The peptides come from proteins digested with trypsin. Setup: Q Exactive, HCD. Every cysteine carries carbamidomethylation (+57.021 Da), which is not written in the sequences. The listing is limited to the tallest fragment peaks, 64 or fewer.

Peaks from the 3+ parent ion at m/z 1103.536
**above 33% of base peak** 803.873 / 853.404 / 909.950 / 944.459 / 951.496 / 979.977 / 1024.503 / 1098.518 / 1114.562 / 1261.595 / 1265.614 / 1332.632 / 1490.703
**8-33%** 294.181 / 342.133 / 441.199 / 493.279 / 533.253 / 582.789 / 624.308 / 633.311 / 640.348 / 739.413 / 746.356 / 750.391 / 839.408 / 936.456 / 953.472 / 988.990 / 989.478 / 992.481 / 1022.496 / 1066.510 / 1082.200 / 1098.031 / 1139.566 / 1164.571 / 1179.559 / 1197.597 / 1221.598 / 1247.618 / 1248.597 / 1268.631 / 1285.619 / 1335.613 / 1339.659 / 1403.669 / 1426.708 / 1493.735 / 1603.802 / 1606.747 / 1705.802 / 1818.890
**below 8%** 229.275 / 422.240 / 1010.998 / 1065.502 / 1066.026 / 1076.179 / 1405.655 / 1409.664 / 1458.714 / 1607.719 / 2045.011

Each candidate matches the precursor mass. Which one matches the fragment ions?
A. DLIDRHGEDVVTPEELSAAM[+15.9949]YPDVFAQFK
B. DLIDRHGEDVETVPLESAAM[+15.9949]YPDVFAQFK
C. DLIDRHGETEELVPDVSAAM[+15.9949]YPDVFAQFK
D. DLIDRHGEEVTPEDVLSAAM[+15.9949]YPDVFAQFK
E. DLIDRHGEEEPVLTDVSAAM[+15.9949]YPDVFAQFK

Option D, DLIDRHGEEVTPEDVLSAAM[+15.9949]YPDVFAQFK.

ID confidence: confident
Annotation: y8 at 951.496, b14 2+ at 803.873, b15 2+ at 853.404, y9 at 1114.562, y13 at 1490.703, b11 at 1265.614, y11 at 1332.632, b16 2+ at 909.950, b18-H2O 2+ at 979.977, b19 2+ at 1024.503, y10 at 1261.595, b17-H2O 2+ at 944.459, b10 at 1164.571, b20 2+ at 1098.031, y12 at 1403.669, b17 2+ at 953.472, y14 at 1603.802, b18 2+ at 988.990, y5 at 640.348, b21 2+ at 1179.559, y11-CH4SO at 1268.631, b11-H2O at 1247.618, b11 2+ at 633.311, int(PED) at 342.133, y4 at 493.279, y18 2+ at 1022.496, y13-CH4SO at 1426.708, y2 at 294.181, b11-H2O 2+ at 624.308, parent-CH4SO 3+ at 1082.200, b11-NH3 at 1248.597, b14 at 1606.747, y6 at 739.413, b16 at 1818.890, y10-CH4SO at 1197.597, int(PEDV) at 441.199, b8 at 936.456, b10 2+ at 582.789, b13 2+ at 746.356, b9 M+1 at 1066.510, b15 at 1705.802, b9 2+ at 533.253, b6 at 750.391, b9 at 1065.502, y3 at 422.240